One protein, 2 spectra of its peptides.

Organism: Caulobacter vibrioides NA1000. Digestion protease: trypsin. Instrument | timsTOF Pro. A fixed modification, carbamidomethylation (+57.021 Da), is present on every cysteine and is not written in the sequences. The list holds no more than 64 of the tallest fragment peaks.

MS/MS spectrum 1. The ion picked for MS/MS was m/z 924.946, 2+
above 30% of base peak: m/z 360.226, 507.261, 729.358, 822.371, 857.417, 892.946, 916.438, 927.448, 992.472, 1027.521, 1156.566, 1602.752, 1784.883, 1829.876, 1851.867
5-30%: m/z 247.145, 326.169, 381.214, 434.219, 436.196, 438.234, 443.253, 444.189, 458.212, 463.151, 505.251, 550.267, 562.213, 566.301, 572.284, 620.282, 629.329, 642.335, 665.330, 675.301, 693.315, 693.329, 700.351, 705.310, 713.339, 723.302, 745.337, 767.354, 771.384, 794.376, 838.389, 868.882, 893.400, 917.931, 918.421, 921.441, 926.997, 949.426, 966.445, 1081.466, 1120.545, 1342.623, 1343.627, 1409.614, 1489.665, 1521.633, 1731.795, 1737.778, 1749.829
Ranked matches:
#1 VFLM[+15.9949]GEEVAQYQGAYK (prob. 99%)
Ion assignments:
b(2)	247.15
b(3)	360.23
y(3)	381.21
y(4)	438.23
internal M[+15.9949]GEE	463.15
b(4)	507.26
b(6)-CH4SO	629.33
a(6)	665.33
b(6)	693.33
y(13)-CH4SO^2	713.34
y(6)	729.36
y(13)^2	745.34
a(7)	794.38
b(7)	822.37
y(7)	857.42
precursor-CH4SO^2	892.95
precursor-NH3^2	916.44
b(8)	921.44
b(9)	992.47
y(9)	1027.52
b(10)	1120.55
y(10)	1156.57
y(12)	1342.62
y(12) isotope	1343.63
y(13)	1489.67
y(14)	1602.75
y(15)-H2O	1731.80
y(15)	1749.83

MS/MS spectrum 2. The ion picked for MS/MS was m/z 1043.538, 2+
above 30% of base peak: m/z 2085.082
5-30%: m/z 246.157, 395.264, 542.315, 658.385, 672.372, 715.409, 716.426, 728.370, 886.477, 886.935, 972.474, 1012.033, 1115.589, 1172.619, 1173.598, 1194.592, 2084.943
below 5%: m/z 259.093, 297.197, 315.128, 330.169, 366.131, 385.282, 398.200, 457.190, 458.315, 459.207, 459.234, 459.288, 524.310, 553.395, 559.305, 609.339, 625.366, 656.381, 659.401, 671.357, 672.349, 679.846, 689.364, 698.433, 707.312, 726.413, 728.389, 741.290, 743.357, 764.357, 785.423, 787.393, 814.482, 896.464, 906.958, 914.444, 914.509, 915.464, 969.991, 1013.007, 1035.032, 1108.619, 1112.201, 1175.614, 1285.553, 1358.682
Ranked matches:
#1 LVTVEEGWGPM[+15.9949]GVGAEIVAR (prob. 99%)
Ion assignments:
y(2)	246.16
b(4)-H2O	395.26
y(4)	458.32
internal TVEE	459.21
b(5)-H2O	524.31
b(5)	542.32
y(6)	658.39
b(6)	671.36
y(13)^2	679.85
y(7)	715.41
b(7)	728.39
y(15)-NH3^2	764.36
y(8)	814.48
y(17)^2	886.94
b(8)-H2O	896.46
b(8)	914.44
precursor-NH3^2	1035.03
y(11)	1115.59
y(12)	1172.62
y(13)	1358.68

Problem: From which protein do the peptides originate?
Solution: Pyruvate dehydrogenase E1 component subunit beta (CCNA_01800, A0A0H3C950).

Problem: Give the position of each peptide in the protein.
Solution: VFLMGEEVAQYQGAYK (148-163), LVTVEEGWGPMGVGAEIVAR (381-400).

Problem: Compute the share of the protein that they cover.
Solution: The peptides include 36 of the 450 residues of the protein (8%).